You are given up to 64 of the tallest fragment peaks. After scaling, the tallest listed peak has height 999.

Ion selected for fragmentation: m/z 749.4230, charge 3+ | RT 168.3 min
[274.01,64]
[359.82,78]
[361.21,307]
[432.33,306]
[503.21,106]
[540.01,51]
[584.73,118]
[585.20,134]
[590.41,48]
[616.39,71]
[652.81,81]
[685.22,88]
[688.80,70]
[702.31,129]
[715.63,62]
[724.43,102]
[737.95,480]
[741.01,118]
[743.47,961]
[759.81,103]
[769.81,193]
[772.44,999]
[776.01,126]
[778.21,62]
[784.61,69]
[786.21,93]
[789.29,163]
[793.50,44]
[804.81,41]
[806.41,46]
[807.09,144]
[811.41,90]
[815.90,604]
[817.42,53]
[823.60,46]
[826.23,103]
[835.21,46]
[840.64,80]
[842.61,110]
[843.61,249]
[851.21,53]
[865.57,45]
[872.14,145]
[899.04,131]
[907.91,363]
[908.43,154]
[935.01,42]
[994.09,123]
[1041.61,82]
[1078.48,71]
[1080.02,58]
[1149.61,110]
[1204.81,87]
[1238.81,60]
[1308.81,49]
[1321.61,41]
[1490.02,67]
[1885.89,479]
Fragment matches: 361.21 -> y3, 432.33 -> y4, 503.21 -> y5, 616.39 -> y6, 715.63 -> y7, 772.44 -> y8, 843.61 -> y9, 585.20 -> y12++, 817.42 -> y16++, 1080.02 -> y21++, 1078.48 -> b10, 540.01 -> b10++, 652.81 -> b12++, 702.31 -> b13++, 737.95 -> b14++, 815.90 -> b16++, 907.91 -> b18++, 1885.89 -> b19, 994.09 -> b20++, 807.09 -> b16-H2O++, 899.04 -> b18-H2O++, 1041.61 -> b21-H2O++, 743.47 -> p-H2O+++
Call: SNSLVIIHDVPEVAGVIAATLK
Certainty: firm, 99%
Competing matches: none found
Mods: none
Calculated monoisotopic mass: 2245.2682 Da
Matched intensity: 67%
Bonds covered: 12 of 21
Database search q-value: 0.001
Stretches of unproven order: N2-I6, I7-V10, P11-E12, L21-K22

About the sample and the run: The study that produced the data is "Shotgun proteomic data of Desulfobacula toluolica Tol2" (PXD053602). The sample analysed here came from Desulfobacula toluolica Tol2. Recorded for this sample: strain: Tol2; material: cells. Peptides were generated by digestion with trypsin. Note that the instrument was Bruker Daltonics amaZon series. Fragment masses are of low resolution, good to about 0.5 m/z.